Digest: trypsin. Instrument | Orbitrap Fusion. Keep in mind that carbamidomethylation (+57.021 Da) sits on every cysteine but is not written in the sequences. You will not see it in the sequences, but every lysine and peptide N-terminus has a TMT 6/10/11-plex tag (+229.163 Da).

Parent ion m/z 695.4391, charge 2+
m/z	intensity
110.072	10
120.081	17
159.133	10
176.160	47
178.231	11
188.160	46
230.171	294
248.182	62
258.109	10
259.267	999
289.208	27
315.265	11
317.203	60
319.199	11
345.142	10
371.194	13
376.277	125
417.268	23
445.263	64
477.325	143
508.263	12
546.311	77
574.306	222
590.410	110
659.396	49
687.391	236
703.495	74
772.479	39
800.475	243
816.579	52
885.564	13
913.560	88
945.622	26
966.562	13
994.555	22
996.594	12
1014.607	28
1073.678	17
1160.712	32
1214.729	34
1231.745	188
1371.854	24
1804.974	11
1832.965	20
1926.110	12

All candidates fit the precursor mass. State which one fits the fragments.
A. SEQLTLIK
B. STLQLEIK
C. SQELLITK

Result: C, SQELLITK.

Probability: 0.99
Peaks accounted for: 230.171 -> cleaved tag, 800.475 -> b5, 687.391 -> b4, 574.306 -> b3, 477.325 -> y2, 376.277 -> y1, 590.410 -> y3, 913.560 -> b6, 546.311 -> a3, 703.495 -> y4, 445.263 -> b2, 317.203 -> b1, 816.579 -> y5, 659.396 -> a4, 772.479 -> a5, 1014.607 -> b7, 289.208 -> a1, 945.622 -> y6, 417.268 -> a2, 1073.678 -> y7, 885.564 -> a6, 371.194 -> internal QEL, 996.594 -> b7-H2O, 258.109 -> internal QE